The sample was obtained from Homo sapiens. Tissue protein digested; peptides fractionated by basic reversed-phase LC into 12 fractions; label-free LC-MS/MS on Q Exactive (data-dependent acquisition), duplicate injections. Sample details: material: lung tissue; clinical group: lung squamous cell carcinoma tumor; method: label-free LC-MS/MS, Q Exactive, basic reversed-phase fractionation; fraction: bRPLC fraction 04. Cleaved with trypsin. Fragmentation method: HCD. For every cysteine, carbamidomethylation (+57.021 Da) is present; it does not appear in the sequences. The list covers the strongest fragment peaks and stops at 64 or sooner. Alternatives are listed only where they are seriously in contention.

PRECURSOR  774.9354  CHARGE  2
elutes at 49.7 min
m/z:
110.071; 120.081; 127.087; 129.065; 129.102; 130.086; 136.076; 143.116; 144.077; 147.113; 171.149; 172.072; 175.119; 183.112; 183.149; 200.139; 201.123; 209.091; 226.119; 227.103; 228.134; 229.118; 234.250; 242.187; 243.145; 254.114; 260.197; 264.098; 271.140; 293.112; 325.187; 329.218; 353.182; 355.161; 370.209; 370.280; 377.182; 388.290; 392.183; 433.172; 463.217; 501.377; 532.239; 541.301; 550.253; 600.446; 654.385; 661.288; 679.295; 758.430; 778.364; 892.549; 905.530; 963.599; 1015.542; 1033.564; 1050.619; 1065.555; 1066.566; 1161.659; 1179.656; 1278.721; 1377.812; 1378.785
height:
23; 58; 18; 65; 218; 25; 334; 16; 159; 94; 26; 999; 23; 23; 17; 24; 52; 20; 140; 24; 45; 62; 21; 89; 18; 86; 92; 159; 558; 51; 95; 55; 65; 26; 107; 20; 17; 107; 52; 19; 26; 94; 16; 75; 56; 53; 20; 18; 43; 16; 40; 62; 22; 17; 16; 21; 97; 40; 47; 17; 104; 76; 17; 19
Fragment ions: 147.113 y1 +K | 260.197 y2 +L | 388.290 y3 +K | 501.377 y4 +I | 600.446 y5 +V | 892.549 y7 +YE | 1050.619 y9 +SA | 1179.656 y10 +E | 1278.721 y11 +V | 1377.812 y12 +V | 172.072 b1 +(carb)-Q | 271.140 b2 +V | 370.209 b3 +V | 129.102 y1-H2O | 130.086 y1-NH3 | 242.187 y2-H2O | 370.280 y3-H2O | 1161.659 y10-H2O | 254.114 b2-NH3 | 353.182 b3-NH3 | 144.077 a1 | 243.145 a2 | 201.123 int. VE-CO | 229.118 int. VE | 293.112 int. YE | 392.183 int. YEV | 463.217 int. AYEV | 136.076 imm Y
Candidates:
1) (carb)-QVVESAYEVIKLK	very high, 99%
Modifications: carbamylation on the N-terminus | Monoisotopic mass: 1547.8559 Da | Mass error: +0.2 ppm | Matched intensity: 73% | Cleavages seen: 10 of 12 | Residues the ladder does not order: S5-A6, Y7-E8